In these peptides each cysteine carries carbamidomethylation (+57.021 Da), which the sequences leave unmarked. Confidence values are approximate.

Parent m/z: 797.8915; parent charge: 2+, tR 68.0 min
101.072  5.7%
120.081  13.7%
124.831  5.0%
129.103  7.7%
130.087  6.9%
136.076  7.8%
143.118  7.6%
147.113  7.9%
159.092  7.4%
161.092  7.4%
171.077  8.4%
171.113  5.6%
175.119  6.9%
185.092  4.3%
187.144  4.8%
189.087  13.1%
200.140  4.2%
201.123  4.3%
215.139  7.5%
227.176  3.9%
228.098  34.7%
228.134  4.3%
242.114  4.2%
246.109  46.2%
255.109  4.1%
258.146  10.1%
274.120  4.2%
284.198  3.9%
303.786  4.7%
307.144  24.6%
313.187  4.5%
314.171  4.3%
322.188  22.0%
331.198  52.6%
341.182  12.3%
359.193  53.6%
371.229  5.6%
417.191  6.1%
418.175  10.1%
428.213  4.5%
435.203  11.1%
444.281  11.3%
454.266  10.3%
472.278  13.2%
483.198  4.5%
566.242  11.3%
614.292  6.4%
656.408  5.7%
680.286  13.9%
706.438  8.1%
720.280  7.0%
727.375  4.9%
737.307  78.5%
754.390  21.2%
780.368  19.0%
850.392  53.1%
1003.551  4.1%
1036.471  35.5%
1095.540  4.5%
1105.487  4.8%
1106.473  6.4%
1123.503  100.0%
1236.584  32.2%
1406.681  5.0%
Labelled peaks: {"imm(Q)": 101.07, "y1-H2O": 129.10, "y1-NH3": 130.09, "int. GL-CO": 143.12, "y1": 147.11, "imm(W)": 159.09, "a2": 161.09, "b2-H2O": 171.08, "int. GL": 171.11, "b2": 189.09, "int. IS": 201.12, "int. LI": 227.18, "b3-H2O": 228.10, "b3": 246.11, "int. SGL": 258.15, "int. SW": 274.12, "int. GLI": 284.20, "y2": 307.14, "a4": 331.20, "b4-H2O": 341.18, "b4": 359.19, "int. SGLI": 371.23, "y3-H2O": 417.19, "y3-NH3": 418.18, "y3": 435.20, "a5": 444.28, "b5-H2O": 454.27, "b5": 472.28, "y4": 566.24, "y5": 680.29, "y6-NH3": 720.28, "b7-H2O": 727.38, "y6": 737.31, "y7": 850.39, "y8": 1036.47, "y9-H2O": 1105.49, "y9-NH3": 1106.47, "y9": 1123.50, "y10": 1236.58}
First choice: TSGLISWLGNMQCK
Probability: 99%
Modified residues: only the fixed ones; Monoisotopic mass: 1593.7643 Da; Explained intensity: 80%; Backbone bonds with an ion: 12 of 13; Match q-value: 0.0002; Measured neutral mass: 1593.768 Da

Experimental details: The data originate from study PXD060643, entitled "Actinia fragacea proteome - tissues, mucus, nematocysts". Organism(s): Actinia fragacea. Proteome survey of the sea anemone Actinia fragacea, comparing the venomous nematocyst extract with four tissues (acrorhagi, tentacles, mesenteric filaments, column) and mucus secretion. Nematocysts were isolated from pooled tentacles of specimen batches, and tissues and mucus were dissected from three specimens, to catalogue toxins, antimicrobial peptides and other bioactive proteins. Experimental condition: extract: SDT buffer protein extract, trypsin digest. Proteins were cut into peptides with trypsin. Measured on Q Exactive HF (HCD).